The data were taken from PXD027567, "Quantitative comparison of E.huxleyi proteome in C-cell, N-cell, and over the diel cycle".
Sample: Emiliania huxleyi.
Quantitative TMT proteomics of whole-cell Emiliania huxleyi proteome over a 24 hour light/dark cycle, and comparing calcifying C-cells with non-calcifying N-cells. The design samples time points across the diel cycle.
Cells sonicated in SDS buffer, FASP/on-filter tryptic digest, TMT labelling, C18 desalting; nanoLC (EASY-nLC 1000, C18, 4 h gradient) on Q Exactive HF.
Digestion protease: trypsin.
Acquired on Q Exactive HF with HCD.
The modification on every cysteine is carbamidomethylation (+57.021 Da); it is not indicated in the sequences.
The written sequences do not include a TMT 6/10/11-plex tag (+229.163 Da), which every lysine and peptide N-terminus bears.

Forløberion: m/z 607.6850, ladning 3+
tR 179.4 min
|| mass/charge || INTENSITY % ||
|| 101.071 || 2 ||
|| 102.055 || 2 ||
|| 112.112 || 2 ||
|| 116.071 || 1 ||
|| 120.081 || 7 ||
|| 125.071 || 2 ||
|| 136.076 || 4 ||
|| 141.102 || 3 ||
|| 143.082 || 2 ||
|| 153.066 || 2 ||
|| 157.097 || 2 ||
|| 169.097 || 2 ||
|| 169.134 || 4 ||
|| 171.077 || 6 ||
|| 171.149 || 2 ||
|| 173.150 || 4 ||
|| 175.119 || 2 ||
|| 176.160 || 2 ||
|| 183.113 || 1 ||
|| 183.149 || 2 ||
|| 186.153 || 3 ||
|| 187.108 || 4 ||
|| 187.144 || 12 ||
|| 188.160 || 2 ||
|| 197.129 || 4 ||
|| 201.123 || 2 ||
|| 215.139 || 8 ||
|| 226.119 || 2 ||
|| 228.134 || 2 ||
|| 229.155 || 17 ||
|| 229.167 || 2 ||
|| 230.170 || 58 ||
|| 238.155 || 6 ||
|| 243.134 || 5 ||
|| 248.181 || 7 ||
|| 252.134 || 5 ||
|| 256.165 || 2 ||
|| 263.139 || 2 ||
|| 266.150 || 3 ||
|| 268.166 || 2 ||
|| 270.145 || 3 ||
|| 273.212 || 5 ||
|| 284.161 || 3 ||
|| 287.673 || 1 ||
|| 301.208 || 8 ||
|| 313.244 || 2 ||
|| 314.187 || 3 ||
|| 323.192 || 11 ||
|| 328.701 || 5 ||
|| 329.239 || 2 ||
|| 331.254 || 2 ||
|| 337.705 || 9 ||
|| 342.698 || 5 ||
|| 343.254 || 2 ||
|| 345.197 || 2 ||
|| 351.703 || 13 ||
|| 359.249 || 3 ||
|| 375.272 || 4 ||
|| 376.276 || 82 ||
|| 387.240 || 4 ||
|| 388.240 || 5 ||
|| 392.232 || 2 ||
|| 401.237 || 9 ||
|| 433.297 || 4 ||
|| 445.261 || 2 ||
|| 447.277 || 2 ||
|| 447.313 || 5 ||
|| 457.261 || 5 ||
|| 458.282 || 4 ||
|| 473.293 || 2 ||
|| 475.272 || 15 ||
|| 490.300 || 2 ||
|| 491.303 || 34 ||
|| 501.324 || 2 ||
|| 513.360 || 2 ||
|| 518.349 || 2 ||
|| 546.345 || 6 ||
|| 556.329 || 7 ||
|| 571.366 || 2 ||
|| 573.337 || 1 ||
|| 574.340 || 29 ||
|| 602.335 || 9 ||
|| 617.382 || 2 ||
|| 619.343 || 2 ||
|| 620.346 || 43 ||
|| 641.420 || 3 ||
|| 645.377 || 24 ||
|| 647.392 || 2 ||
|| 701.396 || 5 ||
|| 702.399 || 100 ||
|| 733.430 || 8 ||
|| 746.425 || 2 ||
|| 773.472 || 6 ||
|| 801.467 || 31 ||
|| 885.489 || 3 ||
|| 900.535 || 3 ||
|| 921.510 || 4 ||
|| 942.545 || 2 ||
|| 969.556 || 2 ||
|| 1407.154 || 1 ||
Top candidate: ASSVAGVVSTLEDK
Confidence in the match: confident, 99%
Mods: only the fixed ones
Elemental formula: C73[13C]8H139N17[15N]2O27
Theoretical neutral mass: 1820.0297 Da
Precursor mass error: +1.9 ppm
Cleavages seen: 12 of 13
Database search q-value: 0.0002
Source protein: ATP synthase subunit alpha, chloroplastic (atpA, Q4G397)
Residues: 203-216
Protein's organism: Emiliania huxleyi
Precursor neutral mass: 1820.033 Da
Marked peaks: Imm-E (102.055); GV internal (157.097); SV-H2O internal (169.097); SV internal (187.108); TL-CO internal (187.144); TL-H2O internal (197.129); TL internal (215.139); VAG internal (228.134); intact tag (230.170); LE internal (243.134); GVV internal (256.165); a1 (273.212); b1 (301.208); y1-NH3 (359.249); y1 (376.276); b2 (388.240); VSTL internal (401.237); a3 (447.277); b3-H2O (457.261); y2-H2O (473.293); b3 (475.272); y2 (491.303); a4 (546.345); b4-H2O (556.329); b4 (574.340); y3-H2O (602.335); a5 (617.382); y3 (620.346); b5 (645.377); b6 (702.399); y4 (733.430); a7 (773.472); b7 (801.467); b8 (900.535); y6 (921.510); b9-H2O (969.556)
Another precursor seems to contribute: TAVSGTLTVLEAAK, 3+, precursor 607.04. Ions: y2 (447.313); b3 (501.324); y3 (518.349); y4 (647.392); b6 (746.425)